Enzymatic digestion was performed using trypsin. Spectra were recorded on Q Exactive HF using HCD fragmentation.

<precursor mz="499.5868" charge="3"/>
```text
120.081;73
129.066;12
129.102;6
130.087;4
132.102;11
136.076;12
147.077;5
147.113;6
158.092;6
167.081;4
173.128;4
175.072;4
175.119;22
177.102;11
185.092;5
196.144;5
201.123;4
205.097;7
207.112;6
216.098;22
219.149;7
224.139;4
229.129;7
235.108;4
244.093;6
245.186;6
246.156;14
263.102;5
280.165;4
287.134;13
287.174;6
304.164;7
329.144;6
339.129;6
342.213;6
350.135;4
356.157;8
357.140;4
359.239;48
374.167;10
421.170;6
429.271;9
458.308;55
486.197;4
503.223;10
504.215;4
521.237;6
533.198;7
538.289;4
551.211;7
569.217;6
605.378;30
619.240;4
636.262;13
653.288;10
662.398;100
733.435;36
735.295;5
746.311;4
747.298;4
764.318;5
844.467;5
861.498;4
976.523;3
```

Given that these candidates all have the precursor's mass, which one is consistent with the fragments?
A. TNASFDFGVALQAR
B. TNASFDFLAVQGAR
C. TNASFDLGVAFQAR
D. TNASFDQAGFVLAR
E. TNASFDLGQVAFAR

D fits best. The counts of b and y ions that match are 9 for A, 9 for B, 9 for C, 15 for D and 9 for E.

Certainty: very strong
Assignments: y1+ +R = 175.119, y2+ +A = 246.156, y3+ +L = 359.239, y4+ +V = 458.308, y5+ +F = 605.378, y6+ +G = 662.398, y7+ +A = 733.435, y8+ +Q = 861.498, y9+ +D = 976.523, b2+ +TN = 216.098, b3+ +A = 287.134, b4+ +S = 374.167, b5+ +F = 521.237, b6+ +D = 636.262, b7+ +Q = 764.318, y1-NH3+ = 158.092, y2-NH3+ = 229.129, y3-NH3+ = 342.213, y8-NH3+ = 844.467, b4-H2O+ = 356.157, b4-NH3+ = 357.140, b5-H2O+ = 503.223, b6-NH3+ = 619.240, b7-H2O+ = 746.311, b7-NH3+ = 747.298, int. AG = 129.066, int. GF-CO = 177.102, int. GF = 205.097, int. SF-CO = 207.112, int. SF = 235.108, int. DQ = 244.093, int. FD = 263.102, int. GFV = 304.164, int. SFD = 350.135, int. ASFD = 421.170, F immonium = 120.081